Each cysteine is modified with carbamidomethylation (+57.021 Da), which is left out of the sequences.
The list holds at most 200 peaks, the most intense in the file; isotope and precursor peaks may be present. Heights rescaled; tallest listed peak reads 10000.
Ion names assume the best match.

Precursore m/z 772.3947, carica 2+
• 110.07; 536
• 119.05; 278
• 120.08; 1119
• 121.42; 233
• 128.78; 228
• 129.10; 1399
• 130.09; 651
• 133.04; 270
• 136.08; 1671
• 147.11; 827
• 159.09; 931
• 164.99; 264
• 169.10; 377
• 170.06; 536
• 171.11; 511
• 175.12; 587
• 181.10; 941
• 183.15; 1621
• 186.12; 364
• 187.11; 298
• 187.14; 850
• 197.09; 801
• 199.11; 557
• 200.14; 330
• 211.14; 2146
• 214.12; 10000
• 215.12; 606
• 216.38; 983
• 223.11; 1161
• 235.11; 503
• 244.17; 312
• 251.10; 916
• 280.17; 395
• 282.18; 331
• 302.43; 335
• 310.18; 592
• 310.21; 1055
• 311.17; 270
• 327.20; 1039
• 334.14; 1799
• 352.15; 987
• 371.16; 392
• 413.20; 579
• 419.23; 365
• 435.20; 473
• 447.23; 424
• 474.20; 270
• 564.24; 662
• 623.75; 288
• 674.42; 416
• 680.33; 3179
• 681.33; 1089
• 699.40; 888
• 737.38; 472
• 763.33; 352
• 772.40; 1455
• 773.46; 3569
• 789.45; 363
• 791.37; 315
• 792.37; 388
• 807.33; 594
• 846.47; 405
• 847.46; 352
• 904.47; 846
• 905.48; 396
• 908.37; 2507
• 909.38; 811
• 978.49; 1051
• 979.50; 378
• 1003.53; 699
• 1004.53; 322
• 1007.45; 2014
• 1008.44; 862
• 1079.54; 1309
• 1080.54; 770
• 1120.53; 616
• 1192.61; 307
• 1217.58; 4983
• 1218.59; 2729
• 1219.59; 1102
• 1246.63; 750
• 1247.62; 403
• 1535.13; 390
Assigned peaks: 147.11 -> y(1)+ +K, 435.20 -> y(3)+ +CQ, 564.24 -> y(4)+ +E, 807.33 -> y(6)+ +NE, 908.37 -> y(7)+ +T, 1007.45 -> y(8)+ +V, 1120.53 -> y(9)+ +L, 1217.58 -> y(10)+ +P, 214.12 -> b(2)+ +VN, 327.20 -> b(3)+ +I, 129.10 -> y(1)-H2O+, 130.09 -> y(1)-NH3+, 197.09 -> b(2)-NH3+, 310.18 -> b(3)-NH3+, 186.12 -> a(2)+, 772.40 -> parent++, 310.21 -> int(PLV), 133.04 -> C(cam) immonium, 215.12 -> b(2)+ isotope, 1218.59 -> y(10)+ isotope, 1219.59 -> y(10)+ 2nd isotope
Sequences that fit: {"VNIPLVTNEECQK": "99%"}
Mods: only the fixed ones
Elemental formula: C65H110N18O23S
Monoisotopic mass: 1542.7712 Da
Matched intensity: 43%
Bonds covered: 9 of 12
Source protein: Plasma kallikrein (KLKB1, P03952)
Protein's organism: Homo sapiens
Precursor neutral mass: 1542.775 Da
Residues whose order the peaks leave open: V1-N2, N8-E9, C11-Q12
Likely also present: SYTITGLQPGTDYK, 2+, precursor 772.39. Ions: 251.10 -> b(2)+, 352.15 -> b(3)+, 680.33 -> y(6)+, 978.49 -> y(9)+, 1079.54 -> y(10)+

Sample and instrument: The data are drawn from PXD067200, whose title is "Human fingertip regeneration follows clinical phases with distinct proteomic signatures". The sample under study is from Homo sapiens. Recorded for this sample: material: wound fluid; clinical group: fingertip amputation wound; treatment: silicone finger cap. Proteolysis was carried out with trypsin. The measurements were made on Q Exactive HF.